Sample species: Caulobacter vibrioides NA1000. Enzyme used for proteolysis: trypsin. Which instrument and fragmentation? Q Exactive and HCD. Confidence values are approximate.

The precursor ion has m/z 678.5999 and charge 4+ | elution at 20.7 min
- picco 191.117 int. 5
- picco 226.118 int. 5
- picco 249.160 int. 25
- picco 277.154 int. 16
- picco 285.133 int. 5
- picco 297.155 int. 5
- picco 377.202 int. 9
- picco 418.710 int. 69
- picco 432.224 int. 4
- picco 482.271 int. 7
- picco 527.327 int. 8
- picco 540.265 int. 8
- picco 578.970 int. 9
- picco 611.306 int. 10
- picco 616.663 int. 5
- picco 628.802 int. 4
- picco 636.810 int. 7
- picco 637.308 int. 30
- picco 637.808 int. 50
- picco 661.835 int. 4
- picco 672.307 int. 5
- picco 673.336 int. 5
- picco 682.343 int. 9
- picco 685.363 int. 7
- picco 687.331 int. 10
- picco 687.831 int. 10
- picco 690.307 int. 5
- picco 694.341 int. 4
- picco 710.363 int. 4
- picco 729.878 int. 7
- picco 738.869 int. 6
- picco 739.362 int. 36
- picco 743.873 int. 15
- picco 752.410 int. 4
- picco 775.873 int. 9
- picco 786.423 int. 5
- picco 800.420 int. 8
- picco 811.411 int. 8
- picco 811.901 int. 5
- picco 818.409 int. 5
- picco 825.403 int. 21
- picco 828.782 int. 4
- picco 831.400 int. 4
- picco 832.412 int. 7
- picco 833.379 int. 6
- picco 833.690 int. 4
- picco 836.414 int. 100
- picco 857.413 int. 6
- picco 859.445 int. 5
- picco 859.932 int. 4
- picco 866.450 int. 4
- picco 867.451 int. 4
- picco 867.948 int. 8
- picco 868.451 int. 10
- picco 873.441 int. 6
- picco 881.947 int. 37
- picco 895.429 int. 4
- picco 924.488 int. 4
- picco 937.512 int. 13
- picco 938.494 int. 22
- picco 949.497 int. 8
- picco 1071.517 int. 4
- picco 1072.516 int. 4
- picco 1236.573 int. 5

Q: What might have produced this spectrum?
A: IYLGTHGDNGAHKADVILPGAAYTEK (prob. 0.99)

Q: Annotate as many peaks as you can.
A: {"y_3+": 377.202, "y_4+": 540.265, "y_5+": 611.306, "y_6+": 682.343, "y_7+": 739.362, "y_8+": 836.414, "y_8++": 418.710, "y_9+": 949.497, "b_2+": 277.154, "b_6+": 685.363, "b_8+": 857.413, "b_12+": 1236.573, "b_15++": 775.873, "b_16++": 825.403, "b_17++": 881.947, "b_18++": 938.494, "y_8-H2O+": 818.409, "b_17-NH3++": 873.441, "a_2+": 249.160, "internal PGA": 226.118, "internal PGAA": 297.155}

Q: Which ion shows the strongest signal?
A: The ion y_8+ gives the peak at m/z 836.414; it corresponds to the last 8 residues (PGAAYTEK), charge 1+.

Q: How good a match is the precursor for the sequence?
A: The computed m/z is 678.6001; the error is therefore -0.4 ppm.

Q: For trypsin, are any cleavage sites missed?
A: 1 missed, following K13.

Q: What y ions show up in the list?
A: y3, y4, y5, y6, y7, y8 and y9.